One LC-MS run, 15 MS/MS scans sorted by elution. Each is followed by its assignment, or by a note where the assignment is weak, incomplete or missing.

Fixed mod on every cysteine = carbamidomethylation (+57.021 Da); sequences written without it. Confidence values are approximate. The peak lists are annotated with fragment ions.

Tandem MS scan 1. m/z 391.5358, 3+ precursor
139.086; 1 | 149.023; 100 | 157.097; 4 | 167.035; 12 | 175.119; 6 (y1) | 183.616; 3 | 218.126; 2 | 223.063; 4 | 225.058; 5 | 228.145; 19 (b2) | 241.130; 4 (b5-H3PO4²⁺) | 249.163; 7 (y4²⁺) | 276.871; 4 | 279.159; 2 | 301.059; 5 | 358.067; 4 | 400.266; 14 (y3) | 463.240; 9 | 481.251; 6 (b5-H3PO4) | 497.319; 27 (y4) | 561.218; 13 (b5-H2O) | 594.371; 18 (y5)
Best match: RAS(ph)PSPPPKR - 80%; or RASPS(ph)PPPKR - 20%
These differ only in where the modification sits.
Protein match: Serine/arginine repetitive matrix protein 1 (SRRM1, Q8IYB3) | Location: 624-633

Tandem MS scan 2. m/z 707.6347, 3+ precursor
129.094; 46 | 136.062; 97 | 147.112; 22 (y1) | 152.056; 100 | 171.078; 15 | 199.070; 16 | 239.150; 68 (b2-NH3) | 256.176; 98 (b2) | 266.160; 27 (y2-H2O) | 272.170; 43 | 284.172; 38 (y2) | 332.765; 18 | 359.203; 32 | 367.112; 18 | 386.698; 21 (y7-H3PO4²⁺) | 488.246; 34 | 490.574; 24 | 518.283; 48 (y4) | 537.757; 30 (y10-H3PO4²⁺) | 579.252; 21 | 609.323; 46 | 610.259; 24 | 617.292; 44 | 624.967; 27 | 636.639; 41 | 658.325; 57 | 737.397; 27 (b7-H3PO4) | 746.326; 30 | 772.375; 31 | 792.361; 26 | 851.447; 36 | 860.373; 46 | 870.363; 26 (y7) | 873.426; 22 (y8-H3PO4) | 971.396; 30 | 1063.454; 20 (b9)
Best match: VRPSS(ph)DLNNSTGQS(ph)PHHK - 65%; or VRPS(ph)SDLNNSTGQS(ph)PHHK - 30%
These differ only in where the modification sits.
Protein match: MAP/microtubule affinity-regulating kinase 3 (MARK3, P27448) | Location: 387-404

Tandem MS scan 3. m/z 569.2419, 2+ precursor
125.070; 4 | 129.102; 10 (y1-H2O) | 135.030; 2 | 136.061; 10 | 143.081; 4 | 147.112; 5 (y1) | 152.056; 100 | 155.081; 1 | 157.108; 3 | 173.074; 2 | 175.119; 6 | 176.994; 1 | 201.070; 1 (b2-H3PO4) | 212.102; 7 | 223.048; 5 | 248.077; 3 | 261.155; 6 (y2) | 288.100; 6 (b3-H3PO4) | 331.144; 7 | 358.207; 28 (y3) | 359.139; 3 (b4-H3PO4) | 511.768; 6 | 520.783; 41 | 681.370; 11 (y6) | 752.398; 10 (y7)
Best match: S(ph)MSASVHPNK - 85%; or SMS(ph)ASVHPNK - 15%
These differ only in where the modification sits.
Molecular formula: C43H73N14O18PS | Protein match: Serine/threonine-protein kinase MARK2 (MARK2, Q7KZI7) | Location: 533-542

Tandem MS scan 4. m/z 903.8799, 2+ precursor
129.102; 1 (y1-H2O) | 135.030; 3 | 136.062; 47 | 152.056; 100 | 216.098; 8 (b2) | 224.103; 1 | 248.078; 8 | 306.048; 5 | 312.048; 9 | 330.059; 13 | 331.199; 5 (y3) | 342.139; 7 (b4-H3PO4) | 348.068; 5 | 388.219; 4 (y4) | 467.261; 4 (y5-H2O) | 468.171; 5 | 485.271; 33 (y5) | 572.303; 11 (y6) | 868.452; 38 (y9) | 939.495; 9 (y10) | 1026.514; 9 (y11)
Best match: SQGS(ph)PEDSAPQASPGPSK - 95%
Molecular formula: C70H112N21O33P | Protein match: GEM-interacting protein (GMIP, Q9P107) | Location: 231-248

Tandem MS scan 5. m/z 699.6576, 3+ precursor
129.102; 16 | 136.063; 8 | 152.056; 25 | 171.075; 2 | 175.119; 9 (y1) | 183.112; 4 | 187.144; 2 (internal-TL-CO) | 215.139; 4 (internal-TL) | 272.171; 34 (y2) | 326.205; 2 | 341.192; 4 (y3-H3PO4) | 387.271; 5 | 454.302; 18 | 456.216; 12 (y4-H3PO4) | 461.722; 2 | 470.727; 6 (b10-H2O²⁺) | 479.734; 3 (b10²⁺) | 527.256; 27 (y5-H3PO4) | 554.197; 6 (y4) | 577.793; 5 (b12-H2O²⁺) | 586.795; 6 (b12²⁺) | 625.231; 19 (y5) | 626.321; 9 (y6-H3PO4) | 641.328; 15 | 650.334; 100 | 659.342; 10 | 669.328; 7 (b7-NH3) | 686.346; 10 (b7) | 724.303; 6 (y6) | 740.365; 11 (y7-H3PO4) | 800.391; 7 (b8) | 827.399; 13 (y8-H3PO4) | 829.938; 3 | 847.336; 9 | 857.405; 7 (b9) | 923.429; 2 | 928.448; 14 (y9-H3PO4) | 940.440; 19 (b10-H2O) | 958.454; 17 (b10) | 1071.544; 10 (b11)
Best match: KGTENGVNGTLTSNVADS(ph)PR - 99%
Molecular formula: C81H138N27O36P | Protein match: Translocating chain-associated membrane protein 1 (TRAM1, Q15629) | Location: 348-367

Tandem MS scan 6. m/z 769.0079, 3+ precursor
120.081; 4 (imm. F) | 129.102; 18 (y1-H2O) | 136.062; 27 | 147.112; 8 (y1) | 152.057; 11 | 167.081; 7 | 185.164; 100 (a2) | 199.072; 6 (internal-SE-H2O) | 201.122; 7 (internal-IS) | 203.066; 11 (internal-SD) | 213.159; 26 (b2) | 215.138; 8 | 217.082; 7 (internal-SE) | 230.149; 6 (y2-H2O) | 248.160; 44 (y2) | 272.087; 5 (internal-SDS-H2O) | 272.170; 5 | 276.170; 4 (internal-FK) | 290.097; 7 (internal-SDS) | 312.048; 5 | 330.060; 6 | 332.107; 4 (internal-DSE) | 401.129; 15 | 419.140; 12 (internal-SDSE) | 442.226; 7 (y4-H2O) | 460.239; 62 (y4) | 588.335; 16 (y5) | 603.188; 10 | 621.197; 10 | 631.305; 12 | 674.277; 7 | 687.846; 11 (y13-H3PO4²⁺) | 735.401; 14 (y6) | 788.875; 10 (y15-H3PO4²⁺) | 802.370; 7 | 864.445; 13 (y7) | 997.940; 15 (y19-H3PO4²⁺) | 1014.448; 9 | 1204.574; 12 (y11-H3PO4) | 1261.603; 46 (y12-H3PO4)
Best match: VISDSESDIGGS(ph)DVEFKPDTK - 99%
Molecular formula: C94H150N23O42P | Protein match: DNA mismatch repair protein Msh6 (MSH6, P52701) | Location: 250-270

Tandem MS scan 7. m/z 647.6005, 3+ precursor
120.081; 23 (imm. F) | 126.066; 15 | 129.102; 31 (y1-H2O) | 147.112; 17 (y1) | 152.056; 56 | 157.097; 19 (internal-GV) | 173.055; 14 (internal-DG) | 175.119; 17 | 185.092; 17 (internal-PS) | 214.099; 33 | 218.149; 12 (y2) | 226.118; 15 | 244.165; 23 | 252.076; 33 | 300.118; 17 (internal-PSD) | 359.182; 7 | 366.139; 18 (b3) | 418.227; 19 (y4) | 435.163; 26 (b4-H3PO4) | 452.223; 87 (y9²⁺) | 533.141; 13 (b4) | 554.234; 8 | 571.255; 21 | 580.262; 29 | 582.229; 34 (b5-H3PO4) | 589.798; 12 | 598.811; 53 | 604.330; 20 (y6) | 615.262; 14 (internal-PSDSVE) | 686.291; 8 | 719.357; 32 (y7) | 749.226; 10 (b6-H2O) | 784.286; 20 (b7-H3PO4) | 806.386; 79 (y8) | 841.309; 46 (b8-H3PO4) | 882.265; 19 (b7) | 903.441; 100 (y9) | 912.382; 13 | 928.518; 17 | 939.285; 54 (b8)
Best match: (ac)-ADHS(ph)FSDGVPSDSVEAAK - 98%
Molecular formula: C78H118N21O35P | Protein match: Nucleosome assembly protein 1-like 4 (NAP1L4, Q99733) | Location: 2-19

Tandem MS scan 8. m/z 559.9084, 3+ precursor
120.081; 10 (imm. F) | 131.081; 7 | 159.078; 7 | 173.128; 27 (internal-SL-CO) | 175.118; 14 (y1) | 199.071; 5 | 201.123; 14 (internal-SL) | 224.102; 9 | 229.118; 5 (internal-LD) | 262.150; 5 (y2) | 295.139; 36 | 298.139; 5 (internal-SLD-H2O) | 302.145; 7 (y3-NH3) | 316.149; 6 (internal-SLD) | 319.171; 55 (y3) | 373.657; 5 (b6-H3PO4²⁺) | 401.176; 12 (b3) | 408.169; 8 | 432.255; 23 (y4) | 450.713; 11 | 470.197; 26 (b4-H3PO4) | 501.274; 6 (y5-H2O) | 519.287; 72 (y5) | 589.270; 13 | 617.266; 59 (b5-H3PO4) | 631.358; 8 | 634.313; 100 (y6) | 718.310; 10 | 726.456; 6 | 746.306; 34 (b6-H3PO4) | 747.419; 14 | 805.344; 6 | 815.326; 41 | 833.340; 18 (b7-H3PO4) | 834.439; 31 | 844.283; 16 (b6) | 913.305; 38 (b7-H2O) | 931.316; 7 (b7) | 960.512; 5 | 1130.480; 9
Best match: REDS(ph)FESLDSLGSR - 99%
Molecular formula: C65H105N20O30P | Protein match: LIM domain only protein 7 (LMO7, Q8WWI1) | Location: 243-256

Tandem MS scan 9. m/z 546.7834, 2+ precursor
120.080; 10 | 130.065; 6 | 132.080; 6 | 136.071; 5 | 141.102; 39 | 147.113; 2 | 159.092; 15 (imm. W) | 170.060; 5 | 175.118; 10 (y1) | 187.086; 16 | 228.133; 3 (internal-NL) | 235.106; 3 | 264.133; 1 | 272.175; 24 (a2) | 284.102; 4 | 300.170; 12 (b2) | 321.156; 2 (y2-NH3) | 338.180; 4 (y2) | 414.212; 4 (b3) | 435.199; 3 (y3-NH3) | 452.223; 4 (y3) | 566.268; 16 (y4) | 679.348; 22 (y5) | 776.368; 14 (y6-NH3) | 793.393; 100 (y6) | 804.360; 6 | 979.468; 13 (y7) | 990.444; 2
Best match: LWNLNNYR - 99%
Molecular formula: C50H73N15O13 | Protein match: Pre-mRNA-processing-splicing factor 8 (PRPF8, Q6P2Q9) | Location: 1464-1471

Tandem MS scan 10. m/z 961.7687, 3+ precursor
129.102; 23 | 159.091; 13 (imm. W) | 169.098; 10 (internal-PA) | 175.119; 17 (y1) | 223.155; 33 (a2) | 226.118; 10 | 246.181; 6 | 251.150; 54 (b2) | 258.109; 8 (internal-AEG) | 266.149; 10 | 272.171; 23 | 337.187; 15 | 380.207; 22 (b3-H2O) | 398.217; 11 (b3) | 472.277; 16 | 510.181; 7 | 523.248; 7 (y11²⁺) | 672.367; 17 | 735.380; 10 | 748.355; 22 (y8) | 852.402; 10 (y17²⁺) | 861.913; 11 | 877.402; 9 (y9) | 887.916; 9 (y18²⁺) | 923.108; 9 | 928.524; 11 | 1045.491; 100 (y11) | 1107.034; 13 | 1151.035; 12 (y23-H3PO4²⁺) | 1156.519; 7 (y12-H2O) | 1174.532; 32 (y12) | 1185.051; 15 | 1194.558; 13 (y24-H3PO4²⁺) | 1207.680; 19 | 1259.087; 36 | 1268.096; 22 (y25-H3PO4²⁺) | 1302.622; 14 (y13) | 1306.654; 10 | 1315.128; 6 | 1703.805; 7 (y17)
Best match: HLFSS(ph)TENLAAGSWKEPAEGGGLSSDR - 60%; or HLFS(ph)STENLAAGSWKEPAEGGGLSSDR - 15%; or HLFSST(ph)ENLAAGSWKEPAEGGGLSSDR - 10%
These differ only in where the modification sits.
Protein match: Rab11 family-interacting protein 1 (RAB11FIP1, Q6WKZ4) | Location: 353-379

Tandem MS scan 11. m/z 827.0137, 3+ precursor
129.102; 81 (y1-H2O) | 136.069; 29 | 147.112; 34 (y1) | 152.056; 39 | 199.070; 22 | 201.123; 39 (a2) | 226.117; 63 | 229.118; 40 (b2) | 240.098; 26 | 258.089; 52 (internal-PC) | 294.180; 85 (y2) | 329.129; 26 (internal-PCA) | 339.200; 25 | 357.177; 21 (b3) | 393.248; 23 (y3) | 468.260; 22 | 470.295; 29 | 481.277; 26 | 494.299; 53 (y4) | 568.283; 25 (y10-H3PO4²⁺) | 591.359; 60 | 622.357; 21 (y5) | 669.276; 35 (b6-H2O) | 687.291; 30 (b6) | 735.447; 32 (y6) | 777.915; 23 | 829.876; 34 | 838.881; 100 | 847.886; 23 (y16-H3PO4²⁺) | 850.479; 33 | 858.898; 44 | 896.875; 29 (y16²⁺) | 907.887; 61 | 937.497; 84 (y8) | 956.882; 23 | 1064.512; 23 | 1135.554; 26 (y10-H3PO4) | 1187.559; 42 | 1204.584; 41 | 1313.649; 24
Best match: VEQNSEPCAGSSS(ph)ESDLQTVFK - 80%; or VEQNSEPCAGSS(ph)SESDLQTVFK - 10%; or VEQNSEPCAGS(ph)SSESDLQTVFK - 5%
These differ only in where the modification sits.
Protein match: Putative E3 ubiquitin-protein ligase UBR7 (UBR7, Q8N806) | Location: 253-274

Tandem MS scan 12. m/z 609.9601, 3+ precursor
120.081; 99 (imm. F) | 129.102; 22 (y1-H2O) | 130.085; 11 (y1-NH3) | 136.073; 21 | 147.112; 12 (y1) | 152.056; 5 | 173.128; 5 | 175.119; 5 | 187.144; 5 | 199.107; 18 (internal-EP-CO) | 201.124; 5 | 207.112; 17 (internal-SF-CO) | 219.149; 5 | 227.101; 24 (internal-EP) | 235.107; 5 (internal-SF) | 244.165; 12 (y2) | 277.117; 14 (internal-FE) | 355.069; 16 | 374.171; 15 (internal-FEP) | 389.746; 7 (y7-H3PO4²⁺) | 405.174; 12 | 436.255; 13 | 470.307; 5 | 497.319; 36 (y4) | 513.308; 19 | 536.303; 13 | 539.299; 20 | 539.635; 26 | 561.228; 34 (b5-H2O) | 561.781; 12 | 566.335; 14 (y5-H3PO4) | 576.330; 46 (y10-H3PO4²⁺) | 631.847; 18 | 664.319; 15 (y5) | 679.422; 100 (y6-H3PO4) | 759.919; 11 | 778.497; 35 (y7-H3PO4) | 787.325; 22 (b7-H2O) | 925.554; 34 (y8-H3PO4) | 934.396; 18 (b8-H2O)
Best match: QSSFEPEFVIS(ph)PRPK - 99%
Molecular formula: C80H123N20O27P | Protein match: RecQ-mediated genome instability protein 1 (RMI1, Q9H9A7) | Location: 282-296

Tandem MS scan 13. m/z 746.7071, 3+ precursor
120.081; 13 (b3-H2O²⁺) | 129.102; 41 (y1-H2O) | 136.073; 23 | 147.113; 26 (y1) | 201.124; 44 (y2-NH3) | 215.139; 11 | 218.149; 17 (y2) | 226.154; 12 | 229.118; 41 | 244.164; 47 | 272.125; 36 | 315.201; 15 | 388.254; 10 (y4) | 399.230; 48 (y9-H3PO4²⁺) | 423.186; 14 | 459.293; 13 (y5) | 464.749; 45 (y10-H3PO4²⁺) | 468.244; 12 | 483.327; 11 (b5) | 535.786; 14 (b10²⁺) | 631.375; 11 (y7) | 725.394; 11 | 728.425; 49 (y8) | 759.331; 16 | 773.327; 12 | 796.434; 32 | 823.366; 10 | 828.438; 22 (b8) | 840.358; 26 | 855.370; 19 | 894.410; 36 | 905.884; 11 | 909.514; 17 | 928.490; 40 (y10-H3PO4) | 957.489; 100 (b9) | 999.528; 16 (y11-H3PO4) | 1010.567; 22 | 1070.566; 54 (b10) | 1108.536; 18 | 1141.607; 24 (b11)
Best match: KGAILSEEELAAMS(ph)PTAAAVAK - 99%
Molecular formula: C93H161N24O35PS | Protein match: Nucleoprotein TPR (TPR, P12270) | Location: 366-387

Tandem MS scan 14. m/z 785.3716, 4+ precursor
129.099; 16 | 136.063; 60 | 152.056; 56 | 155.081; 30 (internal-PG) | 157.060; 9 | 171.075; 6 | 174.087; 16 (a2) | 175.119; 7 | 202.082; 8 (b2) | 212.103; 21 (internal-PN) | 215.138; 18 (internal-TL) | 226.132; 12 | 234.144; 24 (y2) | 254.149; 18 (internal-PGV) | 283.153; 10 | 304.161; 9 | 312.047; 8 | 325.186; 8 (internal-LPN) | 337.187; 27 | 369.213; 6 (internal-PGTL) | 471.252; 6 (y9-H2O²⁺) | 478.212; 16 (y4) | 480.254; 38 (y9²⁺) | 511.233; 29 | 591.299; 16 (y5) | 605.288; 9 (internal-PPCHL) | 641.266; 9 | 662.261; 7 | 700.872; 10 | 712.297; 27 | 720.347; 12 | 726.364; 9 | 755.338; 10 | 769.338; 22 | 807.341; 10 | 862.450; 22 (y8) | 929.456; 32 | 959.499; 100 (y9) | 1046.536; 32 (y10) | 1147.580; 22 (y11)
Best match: NSPMAQT(ph)PPCHLPNIPGVTSPGTLIEDSK - 75%; or NS(ph)PMAQTPPCHLPNIPGVTSPGTLIEDSK - 15%
These differ only in where the modification sits.
Protein match: Eukaryotic translation initiation factor 4E-binding protein 2 (EIF4EBP2, Q13542) | Location: 64-92

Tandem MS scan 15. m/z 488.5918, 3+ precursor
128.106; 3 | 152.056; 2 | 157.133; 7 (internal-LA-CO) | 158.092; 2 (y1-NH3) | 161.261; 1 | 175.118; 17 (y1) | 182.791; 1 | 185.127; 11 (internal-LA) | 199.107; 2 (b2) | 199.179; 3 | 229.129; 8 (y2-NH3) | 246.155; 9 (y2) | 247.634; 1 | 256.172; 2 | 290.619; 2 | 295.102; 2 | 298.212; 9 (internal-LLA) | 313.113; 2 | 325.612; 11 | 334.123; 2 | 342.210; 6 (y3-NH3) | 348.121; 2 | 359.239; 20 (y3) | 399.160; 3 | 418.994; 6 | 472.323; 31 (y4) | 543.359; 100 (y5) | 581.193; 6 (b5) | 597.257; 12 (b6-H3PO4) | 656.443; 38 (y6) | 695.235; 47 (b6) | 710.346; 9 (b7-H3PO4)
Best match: TPS(ph)SQNLLALLAR - 55%; or TPSS(ph)QNLLALLAR - 25%; or T(ph)PSSQNLLALLAR - 15%
These differ only in where the modification sits.
Protein match: Serine/threonine-protein kinase ULK1 (ULK1, O75385) | Location: 636-648

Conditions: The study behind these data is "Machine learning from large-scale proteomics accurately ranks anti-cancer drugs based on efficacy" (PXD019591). Sample source (organism): Homo sapiens. Sample conditions: material: cancer cell line. The protease here was trypsin. Note that the instrument was Q Exactive Plus.